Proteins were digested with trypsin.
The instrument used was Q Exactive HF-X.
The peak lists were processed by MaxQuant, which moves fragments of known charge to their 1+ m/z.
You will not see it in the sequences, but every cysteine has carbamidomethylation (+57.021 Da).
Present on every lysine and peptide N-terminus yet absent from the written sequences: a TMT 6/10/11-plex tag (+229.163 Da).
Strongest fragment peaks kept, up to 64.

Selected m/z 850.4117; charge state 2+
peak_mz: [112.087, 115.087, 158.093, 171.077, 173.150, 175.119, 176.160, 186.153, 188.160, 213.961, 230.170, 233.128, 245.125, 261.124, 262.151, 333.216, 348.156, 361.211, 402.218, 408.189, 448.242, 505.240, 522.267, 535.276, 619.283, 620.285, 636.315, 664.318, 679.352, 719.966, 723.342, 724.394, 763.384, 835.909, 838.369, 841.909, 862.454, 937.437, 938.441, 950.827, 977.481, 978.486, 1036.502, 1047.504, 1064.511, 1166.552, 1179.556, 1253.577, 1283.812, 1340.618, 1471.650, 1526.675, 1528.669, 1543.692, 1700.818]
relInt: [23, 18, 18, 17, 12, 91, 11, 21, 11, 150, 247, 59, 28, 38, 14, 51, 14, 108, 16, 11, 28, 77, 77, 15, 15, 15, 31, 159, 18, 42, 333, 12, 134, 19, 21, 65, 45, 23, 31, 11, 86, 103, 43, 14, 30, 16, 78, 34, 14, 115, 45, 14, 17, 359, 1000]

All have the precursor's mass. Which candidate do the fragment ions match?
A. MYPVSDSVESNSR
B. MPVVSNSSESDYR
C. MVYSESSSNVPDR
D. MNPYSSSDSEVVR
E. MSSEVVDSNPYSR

E (MSSEVVDSNPYSR).

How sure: 0.99
Labelled peaks: imm. R-NH3 at 112.09 | y1-NH3 at 158.09 | y1 at 175.12 | cleaved tag at 230.17 | y2-NH3 at 245.13 | y2 at 262.15 | a1 at 333.22 | int(PYS) at 348.16 | b1 at 361.21 | y3-NH3 at 408.19 | b2 at 448.24 | y4-NH3 at 505.24 | y4 at 522.27 | b3 at 535.28 | y5-NH3 at 619.28 | y5 at 636.32 | b4 at 664.32 | y6 at 723.34 | b5 at 763.38 | y7 at 838.37 | b6 at 862.45 | y8 at 937.44 | b7 at 977.48 | b7 isotope at 978.49 | y9 at 1036.50 | b8 at 1064.51